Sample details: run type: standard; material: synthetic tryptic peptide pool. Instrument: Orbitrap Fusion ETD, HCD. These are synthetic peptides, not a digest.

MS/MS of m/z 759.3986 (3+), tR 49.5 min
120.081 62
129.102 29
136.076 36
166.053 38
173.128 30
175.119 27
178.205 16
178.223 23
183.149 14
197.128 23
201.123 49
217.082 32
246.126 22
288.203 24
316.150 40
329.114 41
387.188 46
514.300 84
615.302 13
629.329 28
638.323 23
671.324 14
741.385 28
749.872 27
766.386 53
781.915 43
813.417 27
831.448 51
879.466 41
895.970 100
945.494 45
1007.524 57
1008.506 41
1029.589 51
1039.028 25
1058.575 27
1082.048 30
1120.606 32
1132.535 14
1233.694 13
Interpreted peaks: 175.119 (y1 +R), 288.203 (y2 +L), 514.300 (y4 +PE), 629.329 (y5 +D), 766.386 (y6 +H), 879.466 (y7 +I), 1007.524 (y8 +Q), 1120.606 (y9 +I), 1233.694 (y10 +L), 781.915 (y13^2+ +EEA), 831.448 (y14^2+ +V), 895.970 (y15^2+ +E), 945.494 (y16^2+ +V), 387.188 (b4), 615.302 (b6 +VE)
Possible peptides:
1. SDAIVEVEEALIQIHDPELR | 98%
Modified residues: none | Molecular formula: C99H162N26O35 | Precursor error: +1.9 ppm | Backbone bonds with an ion: 13 of 19 | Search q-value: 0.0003 | Measured neutral mass: 2275.174 Da | Stretches of unproven order: S1-I4, E8-A10, P17-E18